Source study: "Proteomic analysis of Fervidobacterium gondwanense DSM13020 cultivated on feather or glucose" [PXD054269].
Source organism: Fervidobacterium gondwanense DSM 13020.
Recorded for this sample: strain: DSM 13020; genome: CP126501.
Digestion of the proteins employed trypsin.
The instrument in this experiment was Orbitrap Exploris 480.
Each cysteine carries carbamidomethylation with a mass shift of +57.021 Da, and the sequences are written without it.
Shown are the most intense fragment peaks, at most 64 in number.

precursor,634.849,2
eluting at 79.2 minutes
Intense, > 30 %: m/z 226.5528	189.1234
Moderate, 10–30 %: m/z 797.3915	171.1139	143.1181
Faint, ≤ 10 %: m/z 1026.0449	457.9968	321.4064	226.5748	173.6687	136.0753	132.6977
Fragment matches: 189.12 y2, 171.11 b2, 797.39 b7, 143.12 a2, 136.08 Y immonium
First choice: LGKDYYGIGLGI, probability 0.85 or other, probability 0.15
Chemical formula: C60H93N13O17; Monoisotopic mass: 1267.6812 Da; Backbone bonds with an ion: 3 of 11; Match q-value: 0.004; Organism: Fervidobacterium gondwanense; Precursor neutral mass: 1267.683 Da; Specificity: one end was not made by the enzyme; Residues the ladder does not order: L1-G2, K3-G7, I8-L10, G11-I12